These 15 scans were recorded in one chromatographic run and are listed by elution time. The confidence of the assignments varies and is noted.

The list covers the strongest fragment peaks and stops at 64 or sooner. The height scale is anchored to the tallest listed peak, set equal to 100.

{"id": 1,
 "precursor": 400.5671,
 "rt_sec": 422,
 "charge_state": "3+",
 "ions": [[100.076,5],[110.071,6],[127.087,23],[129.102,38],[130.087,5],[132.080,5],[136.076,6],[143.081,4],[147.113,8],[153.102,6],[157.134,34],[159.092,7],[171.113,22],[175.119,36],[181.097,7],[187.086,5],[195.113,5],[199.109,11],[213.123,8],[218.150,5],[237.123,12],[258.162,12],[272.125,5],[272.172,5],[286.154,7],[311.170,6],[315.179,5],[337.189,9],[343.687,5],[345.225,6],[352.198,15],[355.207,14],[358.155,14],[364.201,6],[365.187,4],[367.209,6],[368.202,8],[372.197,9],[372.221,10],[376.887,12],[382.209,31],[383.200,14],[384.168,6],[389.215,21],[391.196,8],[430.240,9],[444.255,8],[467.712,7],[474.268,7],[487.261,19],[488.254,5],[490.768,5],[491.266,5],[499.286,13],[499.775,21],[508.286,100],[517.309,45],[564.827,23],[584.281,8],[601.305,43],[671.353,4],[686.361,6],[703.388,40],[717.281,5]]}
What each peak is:
- 175.119: y1
- 345.225: y3
- 474.268: y4
- 444.255: y7 2+
- 508.286: y8 2+
- 564.827: y9 2+
- 376.887: y9 3+
- 499.286: y8-H2O 2+
- 499.775: y8-NH3 2+
- 355.207: b6-NH3 2+
- 157.134: a2
Putative peptide: AIQRKEEAVR
Estimated confidence: 0.99
Not ruled out: none found
Formula: C50H90N18O16 | Intensity explained: 31% | Cleavages seen: 6 of 9 | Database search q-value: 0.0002 | Taxon: Akkermansia muciniphila | Measured neutral mass: 1198.679 Da

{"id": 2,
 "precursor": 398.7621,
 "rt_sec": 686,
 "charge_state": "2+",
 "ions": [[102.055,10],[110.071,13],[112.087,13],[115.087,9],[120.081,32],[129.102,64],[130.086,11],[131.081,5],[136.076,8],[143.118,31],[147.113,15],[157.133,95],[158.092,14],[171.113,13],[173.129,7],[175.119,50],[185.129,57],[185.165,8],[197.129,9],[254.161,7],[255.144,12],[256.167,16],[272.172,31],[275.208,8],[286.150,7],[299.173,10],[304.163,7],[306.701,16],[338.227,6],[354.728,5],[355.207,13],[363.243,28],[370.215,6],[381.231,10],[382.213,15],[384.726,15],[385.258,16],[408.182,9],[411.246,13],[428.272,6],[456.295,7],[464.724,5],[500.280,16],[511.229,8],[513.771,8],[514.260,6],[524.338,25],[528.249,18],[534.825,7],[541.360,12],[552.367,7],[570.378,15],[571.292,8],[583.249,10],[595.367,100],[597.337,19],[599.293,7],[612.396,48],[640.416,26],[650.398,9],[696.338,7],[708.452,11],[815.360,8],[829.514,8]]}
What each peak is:
- 175.119: y1
- 272.172: y2
- 428.272: y3
- 541.360: y4
- 612.396: y5
- 306.701: y5 2+
- 363.243: y6 2+
- 185.129: b2
- 256.167: b3
- 158.092: y1-NH3
- 254.161: y2-H2O
- 255.144: y2-NH3
- 411.246: y3-NH3
- 595.367: y5-NH3
- 708.452: y6-NH3
- 354.728: y6-NH3 2+
- 157.133: a2
- 112.087: R-NH3 immonium
Putative peptide: ALALRPR
Estimated confidence: 0.99
Not ruled out: none found
Formula: C35H65N13O8 | Intensity explained: 48% | Cleavages seen: 6 of 6 | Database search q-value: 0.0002 | Taxon: Akkermansia muciniphila | Measured neutral mass: 795.510 Da
Looks chimeric with: QRENAPDIPR (3+), giving y3 385.258, y4 500.280, b4 528.249, y5 597.337, b5 599.293, b6 696.338

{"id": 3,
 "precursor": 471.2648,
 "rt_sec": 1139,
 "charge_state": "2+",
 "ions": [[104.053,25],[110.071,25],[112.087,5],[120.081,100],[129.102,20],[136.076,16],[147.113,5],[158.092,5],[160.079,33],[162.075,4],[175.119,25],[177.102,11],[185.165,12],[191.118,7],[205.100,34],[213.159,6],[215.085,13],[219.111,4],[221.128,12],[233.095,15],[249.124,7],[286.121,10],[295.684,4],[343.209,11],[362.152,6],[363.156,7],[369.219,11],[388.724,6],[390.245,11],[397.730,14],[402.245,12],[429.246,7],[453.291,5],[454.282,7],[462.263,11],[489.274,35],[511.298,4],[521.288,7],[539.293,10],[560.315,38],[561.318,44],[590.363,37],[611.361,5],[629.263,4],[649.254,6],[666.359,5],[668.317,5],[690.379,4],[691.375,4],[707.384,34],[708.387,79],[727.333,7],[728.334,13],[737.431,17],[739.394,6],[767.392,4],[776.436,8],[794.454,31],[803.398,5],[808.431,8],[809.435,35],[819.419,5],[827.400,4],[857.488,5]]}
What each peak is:
- 147.113: y1
- 390.245: y3
- 590.363: y5
- 295.684: y5 2+
- 737.431: y6
- 369.219: y6 2+
- 794.454: y7
- 397.730: y7 2+
- 205.100: b2
- 129.102: y1-H2O
- 776.436: y7-H2O
- 388.724: y7-H2O 2+
- 177.102: a2
- 462.263: parent-H2O 2+
- 343.209: int(VSR)
- 112.087: R-NH3 immonium
- 120.081: F immonium
Putative peptide: FGFTVSRK
Estimated confidence: 0.98
Not ruled out: none found
Formula: C44H68N12O11 | Intensity explained: 34% | Cleavages seen: 5 of 7 | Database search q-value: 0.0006 | Taxon: Akkermansia muciniphila | Measured neutral mass: 940.515 Da
Looks chimeric with: MTFASGAVR (2+), giving y1 175.119, b2 233.095, y4 402.245, y6 560.315, y7 707.384, y8 808.431

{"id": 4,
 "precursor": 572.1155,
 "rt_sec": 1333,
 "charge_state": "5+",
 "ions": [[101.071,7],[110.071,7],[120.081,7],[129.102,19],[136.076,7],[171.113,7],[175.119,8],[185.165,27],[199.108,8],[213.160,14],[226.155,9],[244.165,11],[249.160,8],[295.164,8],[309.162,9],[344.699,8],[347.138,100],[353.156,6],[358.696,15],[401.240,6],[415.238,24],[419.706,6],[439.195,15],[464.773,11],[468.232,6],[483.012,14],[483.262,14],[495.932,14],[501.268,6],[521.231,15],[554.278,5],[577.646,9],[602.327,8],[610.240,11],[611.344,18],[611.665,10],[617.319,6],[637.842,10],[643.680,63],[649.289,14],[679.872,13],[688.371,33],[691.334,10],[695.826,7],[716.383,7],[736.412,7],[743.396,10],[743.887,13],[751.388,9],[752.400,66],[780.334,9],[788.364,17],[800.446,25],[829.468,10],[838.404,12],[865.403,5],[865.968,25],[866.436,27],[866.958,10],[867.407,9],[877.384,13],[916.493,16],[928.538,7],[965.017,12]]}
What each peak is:
- 175.119: y1
- 611.344: y11 2+
- 679.872: y12 2+
- 736.412: y13 2+
- 800.446: y15 2+
- 865.968: y16 2+
- 577.646: y16 3+
- 916.493: y17 2+
- 965.017: y18 2+
- 643.680: y18 3+
- 617.319: b5
- 309.162: b5 2+
- 716.383: b6
- 358.696: b6 2+
- 829.468: b7
- 415.238: b7 2+
- 928.538: b8
- 464.773: b8 2+
- 101.071: Q immonium
- 110.071: H immonium
Putative peptide: KHDHVVLVPTMGALHAGHRALLEQAR
Estimated confidence: 0.90
Not ruled out: none found
Formula: C125H206N42O33S | Intensity explained: 32% | Cleavages seen: 11 of 25 | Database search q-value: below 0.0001 | Taxon: Akkermansia muciniphila | Measured neutral mass: 2855.541 Da

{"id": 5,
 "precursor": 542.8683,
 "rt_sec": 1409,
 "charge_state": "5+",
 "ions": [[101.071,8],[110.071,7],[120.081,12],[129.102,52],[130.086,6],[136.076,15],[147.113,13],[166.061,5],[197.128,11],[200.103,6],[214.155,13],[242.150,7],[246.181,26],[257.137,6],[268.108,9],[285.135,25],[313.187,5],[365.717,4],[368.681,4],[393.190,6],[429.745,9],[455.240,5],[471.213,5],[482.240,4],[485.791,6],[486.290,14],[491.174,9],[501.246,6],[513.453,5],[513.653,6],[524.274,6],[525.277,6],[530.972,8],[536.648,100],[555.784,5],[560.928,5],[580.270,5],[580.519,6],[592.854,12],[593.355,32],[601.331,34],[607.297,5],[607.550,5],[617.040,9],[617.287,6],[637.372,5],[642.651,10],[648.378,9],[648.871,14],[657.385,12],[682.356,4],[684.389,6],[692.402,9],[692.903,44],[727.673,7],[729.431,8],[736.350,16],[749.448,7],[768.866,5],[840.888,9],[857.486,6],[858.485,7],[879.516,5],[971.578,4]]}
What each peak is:
- 147.113: y1
- 246.181: y2
- 524.274: y4
- 736.350: y6
- 368.681: y6 2+
- 642.651: y16 3+
- 513.453: y21 5+
- 285.135: b2
- 471.213: b3
- 393.190: b6 2+
- 768.866: b13 2+
- 129.102: y1-H2O
- 130.086: y1-NH3
- 257.137: a2
- 491.174: int(PDYD)
- 501.246: int(WAKD)
- 101.071: Q immonium
- 110.071: H immonium
- 120.081: F immonium
- 136.076: Y immonium
- 513.653: y21 5+ isotope
Putative peptide: FHWAKDPQSRPADFYKPDYDVK
Estimated confidence: 0.90
Not ruled out: none found
Formula: C127H176N32O35 | Intensity explained: 34% | Cleavages seen: 9 of 21 | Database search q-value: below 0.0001 | Taxon: Akkermansia muciniphila | Measured neutral mass: 2709.305 Da

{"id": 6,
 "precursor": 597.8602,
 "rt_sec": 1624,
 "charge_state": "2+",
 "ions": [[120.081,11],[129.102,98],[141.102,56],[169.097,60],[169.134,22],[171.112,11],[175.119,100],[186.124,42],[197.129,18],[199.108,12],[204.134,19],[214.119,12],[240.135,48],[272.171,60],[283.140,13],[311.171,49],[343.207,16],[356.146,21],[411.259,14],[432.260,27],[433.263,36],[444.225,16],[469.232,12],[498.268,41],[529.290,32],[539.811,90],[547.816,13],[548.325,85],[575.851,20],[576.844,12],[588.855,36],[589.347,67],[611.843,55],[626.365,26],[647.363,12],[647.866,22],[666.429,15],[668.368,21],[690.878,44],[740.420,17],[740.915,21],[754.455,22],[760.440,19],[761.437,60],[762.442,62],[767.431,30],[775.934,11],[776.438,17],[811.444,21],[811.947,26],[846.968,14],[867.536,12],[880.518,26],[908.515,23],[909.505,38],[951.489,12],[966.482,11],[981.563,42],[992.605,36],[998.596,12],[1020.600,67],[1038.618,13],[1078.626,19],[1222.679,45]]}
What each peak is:
- 175.119: y1
- 343.207: y3
- 529.290: y4
- 998.596: y8
- 548.325: y9 2+
- 197.129: b2
- 411.259: b4
- 666.429: b6
- 1020.600: b9
- 668.368: y5-NH3
- 767.431: y6-NH3
- 880.518: y7-NH3
- 981.563: y8-NH3
- 1078.626: y9-NH3
- 539.811: y9-NH3 2+
- 169.134: a2
- 992.605: a9
- 588.855: parent-H2O 2+
- 589.347: parent-NH3 2+
Putative peptide: VPTLVRWPAR
Estimated confidence: 0.99
Not ruled out: none found
Formula: C56H91N17O12 | Intensity explained: 37% | Cleavages seen: 6 of 9 | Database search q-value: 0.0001 | Taxon: Akkermansia muciniphila | Measured neutral mass: 1193.706 Da

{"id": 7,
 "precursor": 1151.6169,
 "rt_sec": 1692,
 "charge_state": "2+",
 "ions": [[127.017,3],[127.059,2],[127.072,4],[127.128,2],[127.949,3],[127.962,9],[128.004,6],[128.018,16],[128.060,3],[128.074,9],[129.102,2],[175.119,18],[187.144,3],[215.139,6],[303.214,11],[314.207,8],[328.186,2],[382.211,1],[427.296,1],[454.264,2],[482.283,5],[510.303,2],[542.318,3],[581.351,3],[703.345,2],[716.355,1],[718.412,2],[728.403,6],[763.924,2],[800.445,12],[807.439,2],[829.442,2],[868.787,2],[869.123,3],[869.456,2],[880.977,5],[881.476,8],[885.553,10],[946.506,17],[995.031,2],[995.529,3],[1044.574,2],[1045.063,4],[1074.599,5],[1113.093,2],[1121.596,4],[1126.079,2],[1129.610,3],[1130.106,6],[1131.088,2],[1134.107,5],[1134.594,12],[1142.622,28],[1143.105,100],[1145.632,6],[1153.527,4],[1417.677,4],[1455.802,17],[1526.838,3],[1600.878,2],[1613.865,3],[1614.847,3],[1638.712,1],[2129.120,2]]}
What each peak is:
- 175.119: y1
- 303.214: y2
- 885.553: y7
- 800.445: y13 2+
- 703.345: b6
- 1417.677: b12
- 1143.105: parent-NH3 2+
Putative peptide: QMKVTDETVRNDLINLEKR
Estimated confidence: 0.60
Not ruled out: none found
Measured neutral mass: 2301.219 Da

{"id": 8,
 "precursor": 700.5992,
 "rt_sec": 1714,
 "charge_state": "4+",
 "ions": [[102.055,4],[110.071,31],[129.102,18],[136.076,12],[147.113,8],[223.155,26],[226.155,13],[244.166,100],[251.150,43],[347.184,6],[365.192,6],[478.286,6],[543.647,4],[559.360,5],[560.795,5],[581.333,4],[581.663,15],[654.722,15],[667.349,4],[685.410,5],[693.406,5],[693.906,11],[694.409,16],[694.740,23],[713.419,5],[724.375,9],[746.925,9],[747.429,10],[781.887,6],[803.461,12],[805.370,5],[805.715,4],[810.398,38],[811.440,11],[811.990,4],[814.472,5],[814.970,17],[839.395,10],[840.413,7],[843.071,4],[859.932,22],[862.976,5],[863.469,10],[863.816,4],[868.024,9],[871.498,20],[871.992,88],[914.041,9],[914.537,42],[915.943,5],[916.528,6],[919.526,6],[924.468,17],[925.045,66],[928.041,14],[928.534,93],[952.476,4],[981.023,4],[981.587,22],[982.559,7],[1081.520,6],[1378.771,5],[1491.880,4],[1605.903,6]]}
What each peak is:
- 560.795: y9 2+
- 667.349: y11 2+
- 724.375: y12 2+
- 781.887: y13 2+
- 810.398: y14 2+
- 859.932: y15 2+
- 839.395: b7
- 952.476: b8
- 1081.520: b9
- 915.943: y16-NH3 2+
- 102.055: E immonium
- 136.076: Y immonium
Putative peptide: YKGEPTYLEVGDNNVFRENATINR
Estimated confidence: 0.90
Not ruled out: none found
Formula: C122H187N35O41 | Intensity explained: 12% | Cleavages seen: 8 of 23 | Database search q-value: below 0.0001 | Taxon: Akkermansia muciniphila | Measured neutral mass: 2798.368 Da

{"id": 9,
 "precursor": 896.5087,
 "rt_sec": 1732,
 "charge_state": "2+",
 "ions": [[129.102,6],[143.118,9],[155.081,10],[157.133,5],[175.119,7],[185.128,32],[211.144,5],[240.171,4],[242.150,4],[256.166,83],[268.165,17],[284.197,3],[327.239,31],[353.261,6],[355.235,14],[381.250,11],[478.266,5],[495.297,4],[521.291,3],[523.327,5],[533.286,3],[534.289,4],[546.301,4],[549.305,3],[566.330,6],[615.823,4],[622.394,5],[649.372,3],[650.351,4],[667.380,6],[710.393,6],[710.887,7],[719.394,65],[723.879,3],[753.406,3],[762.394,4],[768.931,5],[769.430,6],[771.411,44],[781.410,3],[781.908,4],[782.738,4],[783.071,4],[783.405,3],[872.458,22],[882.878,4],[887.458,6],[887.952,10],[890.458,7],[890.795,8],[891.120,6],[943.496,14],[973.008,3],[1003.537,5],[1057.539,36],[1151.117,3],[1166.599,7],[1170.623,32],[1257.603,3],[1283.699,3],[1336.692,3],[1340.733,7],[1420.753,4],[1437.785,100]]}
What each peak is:
- 175.119: y1
- 546.301: y5
- 771.411: y7
- 872.458: y8
- 943.496: y9
- 1057.539: y10
- 1170.623: y11
- 1283.699: y12
- 1340.733: y13
- 1437.785: y14
- 719.394: y14 2+
- 768.931: y15 2+
- 185.128: b2
- 256.166: b3
- 355.235: b4
- 622.394: b7
- 753.406: y7-H2O
- 1420.753: y14-NH3
- 710.393: y14-H2O 2+
- 710.887: y14-NH3 2+
- 157.133: a2
- 327.239: a4
- 155.081: int(PG)
- 242.150: int(AAV)
- 268.165: int(AVP)
- 284.197: int(GII)
- 381.250: int(PGII)
- 566.330: int(PGIINA)
- 769.430: y15 2+ isotope
Putative peptide: LAAVPGIINATPQGNTVR
Estimated confidence: 0.99
Not ruled out: none found
Formula: C78H134N24O24 | Intensity explained: 78% | Cleavages seen: 12 of 17 | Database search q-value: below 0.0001 | Taxon: Akkermansia muciniphila | Measured neutral mass: 1791.003 Da

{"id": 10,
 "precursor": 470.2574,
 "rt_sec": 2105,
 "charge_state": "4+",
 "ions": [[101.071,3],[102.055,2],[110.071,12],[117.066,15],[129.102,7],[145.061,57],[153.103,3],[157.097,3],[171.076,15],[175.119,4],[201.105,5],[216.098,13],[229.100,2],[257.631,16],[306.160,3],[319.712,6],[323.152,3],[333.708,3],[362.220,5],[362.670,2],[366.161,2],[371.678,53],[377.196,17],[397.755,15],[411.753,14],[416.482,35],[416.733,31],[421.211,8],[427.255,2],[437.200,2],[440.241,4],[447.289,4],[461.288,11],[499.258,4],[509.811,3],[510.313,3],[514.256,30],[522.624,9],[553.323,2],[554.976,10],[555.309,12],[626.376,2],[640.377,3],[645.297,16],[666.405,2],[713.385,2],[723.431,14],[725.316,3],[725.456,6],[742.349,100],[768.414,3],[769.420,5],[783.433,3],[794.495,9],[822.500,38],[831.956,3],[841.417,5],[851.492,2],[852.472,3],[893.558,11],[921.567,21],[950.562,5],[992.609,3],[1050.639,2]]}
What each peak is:
- 175.119: y1
- 306.160: y2
- 377.196: y3
- 514.256: y4
- 257.631: y4 2+
- 645.297: y5
- 323.152: y5 2+
- 742.349: y6
- 371.678: y6 2+
- 841.417: y7
- 421.211: y7 2+
- 499.258: y9 2+
- 783.433: y13 2+
- 522.624: y13 3+
- 831.956: y14 2+
- 554.976: y14 3+
- 416.482: y14 4+
- 145.061: b2
- 216.098: b3
- 768.414: b7
- 725.316: y6-NH3
- 117.066: a2
- 129.102: int(GV-CO)
- 157.097: int(GV)
- 201.105: int(PM-CO)
- 229.100: int(PM)
- 366.161: int(PMH)
- 437.200: int(PMHA)
- 440.241: int(PWR)
- 553.323: int(PWRL)
- 666.405: int(PWRLL)
- 723.431: int(PWRLLG)
- 110.071: H immonium
- 416.733: y14 4+ isotope
- 555.309: y14 3+ isotope
Putative peptide: SGAPWRLLGVVPMHAMR
Estimated confidence: 0.99
Not ruled out: none found
Formula: C84H136N26O19S2 | Intensity explained: 71% | Cleavages seen: 12 of 16 | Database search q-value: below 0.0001 | Taxon: Akkermansia muciniphila | Measured neutral mass: 1877.000 Da

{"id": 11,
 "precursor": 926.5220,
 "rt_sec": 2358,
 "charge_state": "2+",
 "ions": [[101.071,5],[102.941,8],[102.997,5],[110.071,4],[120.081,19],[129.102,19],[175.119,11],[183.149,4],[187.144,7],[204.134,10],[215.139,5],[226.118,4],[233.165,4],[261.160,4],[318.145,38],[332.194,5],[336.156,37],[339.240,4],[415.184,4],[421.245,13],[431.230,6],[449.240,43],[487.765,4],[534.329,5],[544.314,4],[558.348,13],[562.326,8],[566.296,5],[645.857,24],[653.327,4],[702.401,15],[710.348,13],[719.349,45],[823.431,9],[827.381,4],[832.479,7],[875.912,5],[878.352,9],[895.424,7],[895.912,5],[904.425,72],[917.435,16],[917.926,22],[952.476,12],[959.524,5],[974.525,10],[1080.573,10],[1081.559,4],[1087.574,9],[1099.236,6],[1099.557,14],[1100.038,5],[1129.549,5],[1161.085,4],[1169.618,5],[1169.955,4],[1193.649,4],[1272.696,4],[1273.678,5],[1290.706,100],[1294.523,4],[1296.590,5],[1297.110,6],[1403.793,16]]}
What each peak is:
- 204.134: y2
- 332.194: y3
- 566.296: y5
- 653.327: y6
- 710.348: y7
- 823.431: y8
- 952.476: y9
- 1080.573: y10
- 1193.649: y11
- 1290.706: y12
- 645.857: y12 2+
- 1403.793: y13
- 702.401: y13 2+
- 832.479: y15 2+
- 336.156: b3
- 449.240: b4
- 562.326: b5
- 129.102: y1-H2O
- 1272.696: y12-H2O
- 1273.678: y12-NH3
- 318.145: b3-H2O
- 431.230: b4-H2O
- 544.314: b5-H2O
- 421.245: a4
- 534.329: a5
- 233.165: int(FI-CO)
- 261.160: int(FI)
- 339.240: int(PLK)
- 101.071: Q immonium
- 120.081: F immonium
Putative peptide: STFILPLKELGSSFQGK
Estimated confidence: 0.90
Not ruled out: none found
Formula: C86H138N20O25 | Intensity explained: 57% | Cleavages seen: 13 of 16 | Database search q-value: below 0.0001 | Taxon: Akkermansia muciniphila | Measured neutral mass: 1851.029 Da

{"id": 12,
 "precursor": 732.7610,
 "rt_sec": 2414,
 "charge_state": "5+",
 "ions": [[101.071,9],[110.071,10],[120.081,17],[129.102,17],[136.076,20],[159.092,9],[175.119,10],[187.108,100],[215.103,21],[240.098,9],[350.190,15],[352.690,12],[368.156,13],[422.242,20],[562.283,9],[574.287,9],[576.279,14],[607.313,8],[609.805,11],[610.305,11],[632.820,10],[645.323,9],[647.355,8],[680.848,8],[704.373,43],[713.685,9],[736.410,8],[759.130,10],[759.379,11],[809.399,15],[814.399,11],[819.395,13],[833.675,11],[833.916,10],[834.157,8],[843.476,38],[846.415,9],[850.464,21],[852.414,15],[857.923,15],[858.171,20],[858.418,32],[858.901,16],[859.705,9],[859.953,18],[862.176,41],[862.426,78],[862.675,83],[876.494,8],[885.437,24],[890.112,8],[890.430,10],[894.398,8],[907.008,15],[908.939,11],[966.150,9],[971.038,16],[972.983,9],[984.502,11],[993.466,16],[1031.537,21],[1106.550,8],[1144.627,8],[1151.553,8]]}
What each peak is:
- 175.119: y1
- 350.190: y5 2+
- 814.399: y6
- 885.437: y7
- 984.502: y8
- 574.287: y9 2+
- 609.805: y10 2+
- 645.323: y11 2+
- 680.848: y12 2+
- 908.939: y16 2+
- 713.685: y19 3+
- 809.399: y21 3+
- 215.103: b2
- 894.398: b8
- 993.466: b9
- 1106.550: b10
- 858.418: b15 2+
- 972.983: b17 2+
- 187.108: a2
- 101.071: Q immonium
- 110.071: H immonium
- 136.076: Y immonium
- 159.092: W immonium
- 610.305: y10 2+ isotope
Putative peptide: DVDNALHEVIQTWGHKTPEEAAAYVADMKQHR
Estimated confidence: 0.99
Not ruled out: none found
Formula: C159H243N47O51S | Intensity explained: 36% | Cleavages seen: 18 of 31 | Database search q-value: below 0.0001 | Taxon: Akkermansia muciniphila | Measured neutral mass: 3658.769 Da
Looks chimeric with: EQQLDLAQKIGMPVEVIMR (3+), giving y5 647.355, y7 843.476, y9 1031.537, y10 1144.627

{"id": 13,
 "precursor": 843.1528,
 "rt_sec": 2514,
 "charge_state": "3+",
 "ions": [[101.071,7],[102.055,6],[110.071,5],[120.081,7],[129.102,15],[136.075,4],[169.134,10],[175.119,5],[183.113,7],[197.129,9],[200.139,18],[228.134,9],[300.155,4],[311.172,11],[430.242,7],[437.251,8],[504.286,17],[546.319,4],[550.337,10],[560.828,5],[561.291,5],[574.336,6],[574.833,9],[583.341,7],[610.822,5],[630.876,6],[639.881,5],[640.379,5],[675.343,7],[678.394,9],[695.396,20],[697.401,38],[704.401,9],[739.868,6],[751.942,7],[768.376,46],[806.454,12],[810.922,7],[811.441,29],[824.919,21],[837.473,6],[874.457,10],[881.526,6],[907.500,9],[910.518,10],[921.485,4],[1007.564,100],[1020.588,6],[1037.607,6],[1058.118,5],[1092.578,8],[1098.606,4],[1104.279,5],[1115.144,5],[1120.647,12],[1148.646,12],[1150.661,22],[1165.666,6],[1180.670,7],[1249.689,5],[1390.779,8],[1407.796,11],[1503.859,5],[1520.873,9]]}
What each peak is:
- 175.119: y1
- 430.242: y4
- 697.401: y7
- 811.441: y8
- 910.518: y9
- 1007.564: y10
- 504.286: y10 2+
- 1120.647: y11
- 560.828: y11 2+
- 1249.689: y12
- 1115.144: y21 2+
- 1150.661: y22 2+
- 228.134: b2
- 1037.607: b9
- 1165.666: b11
- 583.341: b11 2+
- 639.881: b12 2+
- 1407.796: b13
- 704.401: b13 2+
- 1520.873: b14
- 1020.588: b9-NH3
- 546.319: b10-NH3 2+
- 1148.646: b11-NH3
- 574.336: b11-H2O 2+
- 630.876: b12-H2O 2+
- 1390.779: b13-NH3
- 695.396: b13-H2O 2+
- 1503.859: b14-NH3
- 751.942: b14-H2O 2+
- 101.071: a1
- 200.139: a2
- 837.473: parent-NH3 3+
- 169.134: int(PV-CO)
- 197.129: int(PV)
- 300.155: int(ADL)
- 311.172: int(PVN)
- 102.055: E immonium
- 574.833: b11-H2O 2+ isotope
- 640.379: b12 2+ isotope
Putative peptide: QVADLLRLQAGLELPVNPAVASPR
Estimated confidence: 0.99
Not ruled out: none found
Formula: C112H191N33O33 | Intensity explained: 67% | Cleavages seen: 12 of 23 | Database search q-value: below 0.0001 | Taxon: Akkermansia muciniphila | Measured neutral mass: 2526.437 Da

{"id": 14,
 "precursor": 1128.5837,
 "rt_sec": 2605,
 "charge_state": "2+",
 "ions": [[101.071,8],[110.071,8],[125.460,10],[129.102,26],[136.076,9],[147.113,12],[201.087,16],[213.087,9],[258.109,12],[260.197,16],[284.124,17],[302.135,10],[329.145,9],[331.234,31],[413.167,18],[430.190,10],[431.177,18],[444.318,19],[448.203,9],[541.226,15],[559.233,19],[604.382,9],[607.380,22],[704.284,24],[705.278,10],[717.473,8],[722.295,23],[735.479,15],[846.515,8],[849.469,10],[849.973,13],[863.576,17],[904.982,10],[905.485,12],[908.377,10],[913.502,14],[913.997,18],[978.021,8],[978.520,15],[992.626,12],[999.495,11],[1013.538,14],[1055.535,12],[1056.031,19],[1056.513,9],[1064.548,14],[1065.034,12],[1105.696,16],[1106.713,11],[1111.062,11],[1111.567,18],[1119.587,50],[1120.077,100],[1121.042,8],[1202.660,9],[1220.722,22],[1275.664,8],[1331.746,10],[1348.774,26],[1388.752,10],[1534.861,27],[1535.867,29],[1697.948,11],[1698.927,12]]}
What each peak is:
- 147.113: y1
- 260.197: y2
- 331.234: y3
- 444.318: y4
- 607.380: y5
- 735.479: y6
- 863.576: y7
- 992.626: y8
- 1105.696: y9
- 1220.722: y10
- 1348.774: y11
- 1534.861: y12
- 1697.948: y13
- 849.469: y13 2+
- 913.502: y14 2+
- 978.021: y15 2+
- 1013.538: y16 2+
- 302.135: b3
- 431.177: b4
- 559.233: b5
- 722.295: b6
- 908.377: b7
- 1055.535: b17 2+
- 129.102: y1-H2O
- 1331.746: y11-NH3
- 904.982: y14-NH3 2+
- 213.087: b2-H2O
- 284.124: b3-H2O
- 413.167: b4-H2O
- 541.226: b5-H2O
- 704.284: b6-H2O
- 705.278: b6-NH3
- 1119.587: parent-H2O 2+
- 1120.077: parent-NH3 2+
- 201.087: int(AE)
- 258.109: int(EQ)
- 329.145: int(AEQ)
- 101.071: Q immonium
- 136.076: Y immonium
- 849.973: y13 2+ isotope
- 905.485: y14-NH3 2+ isotope
- 913.997: y14 2+ isotope
- 978.520: y15 2+ isotope
- 1056.031: b17 2+ isotope
- 1535.867: y12 isotope
Putative peptide: ETAEQYWQDLEKKYLALK
Estimated confidence: 0.99
Not ruled out: none found
Formula: C104H158N24O32 | Intensity explained: 81% | Cleavages seen: 16 of 17 | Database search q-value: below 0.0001 | Taxon: Akkermansia muciniphila | Measured neutral mass: 2255.153 Da

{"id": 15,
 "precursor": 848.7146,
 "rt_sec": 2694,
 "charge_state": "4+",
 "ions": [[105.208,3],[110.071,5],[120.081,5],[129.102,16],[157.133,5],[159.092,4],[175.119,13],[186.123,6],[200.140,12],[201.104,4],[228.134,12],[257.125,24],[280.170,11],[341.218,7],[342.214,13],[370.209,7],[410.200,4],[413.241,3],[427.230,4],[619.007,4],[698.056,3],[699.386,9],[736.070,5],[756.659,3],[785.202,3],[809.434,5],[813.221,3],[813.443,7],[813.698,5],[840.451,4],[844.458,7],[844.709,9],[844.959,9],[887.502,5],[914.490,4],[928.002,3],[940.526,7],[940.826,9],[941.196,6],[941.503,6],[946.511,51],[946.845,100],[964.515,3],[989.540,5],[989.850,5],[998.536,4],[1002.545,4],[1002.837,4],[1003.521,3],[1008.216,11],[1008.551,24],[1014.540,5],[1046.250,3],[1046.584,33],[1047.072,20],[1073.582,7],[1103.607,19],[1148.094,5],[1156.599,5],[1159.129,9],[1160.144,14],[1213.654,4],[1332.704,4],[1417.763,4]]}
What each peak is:
- 175.119: y1
- 280.170: y4 2+
- 699.386: y12 2+
- 928.002: y16 2+
- 619.007: y16 3+
- 1156.599: y20 2+
- 946.511: y25 3+
- 1008.216: y27 3+
- 257.125: b3
- 370.209: b4
- 427.230: b5
- 940.526: b18 2+
- 1148.094: y20-NH3 2+
- 410.200: b5-NH3
- 342.214: a4
- 844.458: parent-NH3 4+
- 413.241: int(PTTL)
- 110.071: H immonium
- 120.081: F immonium
- 159.092: W immonium
- 844.709: parent-NH3 4+ isotope
- 844.959: parent-NH3 4+ 2nd isotope
- 946.845: y25 3+ isotope
- 1008.551: y27 3+ isotope
Putative peptide: AANIGKPTTLIGWVDSVRDHGGVIFIDLRDR
Estimated confidence: 0.90
Not ruled out: none found
Formula: C151H243N45O44 | Intensity explained: 54% | Cleavages seen: 10 of 30 | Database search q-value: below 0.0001 | Taxon: Akkermansia muciniphila | Measured neutral mass: 3390.829 Da

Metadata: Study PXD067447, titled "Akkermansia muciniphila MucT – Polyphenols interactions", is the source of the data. The analysed material came from Akkermansia muciniphila ATCC BAA-835. Cell pellets lysed by sonication in Tris buffer, proteins reduced, alkylated and trypsin digested; peptides analysed by nanoLC-MS/MS on an nLC1000 with an Orbitrap Exploris 480. Enzyme used for proteolysis: trypsin. Precursors were fragmented using HCD; instrument: Orbitrap Exploris 480.